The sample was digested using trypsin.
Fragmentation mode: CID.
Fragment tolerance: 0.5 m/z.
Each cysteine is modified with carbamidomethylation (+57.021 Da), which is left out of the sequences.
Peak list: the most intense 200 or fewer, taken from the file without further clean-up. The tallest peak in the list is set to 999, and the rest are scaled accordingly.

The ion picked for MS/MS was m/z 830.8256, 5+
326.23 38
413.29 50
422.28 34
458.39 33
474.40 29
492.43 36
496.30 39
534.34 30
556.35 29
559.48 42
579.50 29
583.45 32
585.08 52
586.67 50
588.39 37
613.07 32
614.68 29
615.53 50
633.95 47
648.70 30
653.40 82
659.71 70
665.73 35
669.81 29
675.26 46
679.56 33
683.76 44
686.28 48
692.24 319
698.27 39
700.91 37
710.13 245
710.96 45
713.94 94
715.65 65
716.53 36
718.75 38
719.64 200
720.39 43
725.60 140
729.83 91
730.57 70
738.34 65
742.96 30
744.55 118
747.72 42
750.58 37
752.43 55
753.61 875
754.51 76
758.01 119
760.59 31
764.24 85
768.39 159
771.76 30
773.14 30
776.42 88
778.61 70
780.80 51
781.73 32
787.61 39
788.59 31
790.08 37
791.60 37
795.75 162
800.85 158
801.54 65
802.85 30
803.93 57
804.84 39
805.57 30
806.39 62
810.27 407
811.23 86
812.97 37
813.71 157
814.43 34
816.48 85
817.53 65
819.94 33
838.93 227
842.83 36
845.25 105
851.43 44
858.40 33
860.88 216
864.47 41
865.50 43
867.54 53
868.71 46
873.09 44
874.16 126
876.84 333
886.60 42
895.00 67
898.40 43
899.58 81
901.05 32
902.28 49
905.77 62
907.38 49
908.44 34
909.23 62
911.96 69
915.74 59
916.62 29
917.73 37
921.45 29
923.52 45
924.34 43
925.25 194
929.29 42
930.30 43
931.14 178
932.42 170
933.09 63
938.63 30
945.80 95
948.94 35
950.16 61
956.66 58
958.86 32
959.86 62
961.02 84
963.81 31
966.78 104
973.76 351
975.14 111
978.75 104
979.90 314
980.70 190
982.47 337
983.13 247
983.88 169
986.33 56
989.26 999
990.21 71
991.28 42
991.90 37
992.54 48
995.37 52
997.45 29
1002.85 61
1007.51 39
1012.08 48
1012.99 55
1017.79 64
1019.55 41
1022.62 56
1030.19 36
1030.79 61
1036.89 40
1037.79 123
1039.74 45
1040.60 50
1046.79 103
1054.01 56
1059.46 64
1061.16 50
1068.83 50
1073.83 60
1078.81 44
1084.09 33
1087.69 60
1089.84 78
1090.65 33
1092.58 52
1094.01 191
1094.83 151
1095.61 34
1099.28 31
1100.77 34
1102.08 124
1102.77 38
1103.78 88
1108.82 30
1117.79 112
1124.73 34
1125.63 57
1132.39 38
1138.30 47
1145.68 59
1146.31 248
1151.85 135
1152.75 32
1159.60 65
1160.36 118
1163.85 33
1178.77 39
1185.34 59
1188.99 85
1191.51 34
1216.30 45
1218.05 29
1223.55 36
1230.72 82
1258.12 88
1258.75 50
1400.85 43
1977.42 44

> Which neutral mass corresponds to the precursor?
Neutral mass = 5 × (m/z − 1.00728) = 4149.092 Da.

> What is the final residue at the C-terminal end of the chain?
R = arginine.

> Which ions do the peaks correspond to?
m/z 458.39: y4
m/z 956.66: y8
m/z 753.61: y13²⁺
m/z 810.27: y14²⁺ +I
m/z 925.25: y16²⁺ +ET
m/z 982.47: y17²⁺ +D
m/z 725.60: y19³⁺ +PL
m/z 1040.60: b9
m/z 874.16: b16²⁺
m/z 989.26: b18²⁺ +DD
m/z 692.24: b19³⁺ +P
m/z 1094.01: b20²⁺ +L
m/z 1151.85: b21²⁺ +D
m/z 768.39: b21³⁺
m/z 979.90: b18-H2O²⁺
m/z 710.13: b12²⁺ or y12²⁺
m/z 1037.79: b19²⁺ or y28³⁺

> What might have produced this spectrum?
LGIDHIDLYQLHGGTIDDPLDETISAFDELKQEGIIR
Reliability: 99%

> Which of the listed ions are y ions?
y4, y8, y13, y14, y16, y17 and y19.

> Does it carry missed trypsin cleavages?
Total missed: 1 (after K31).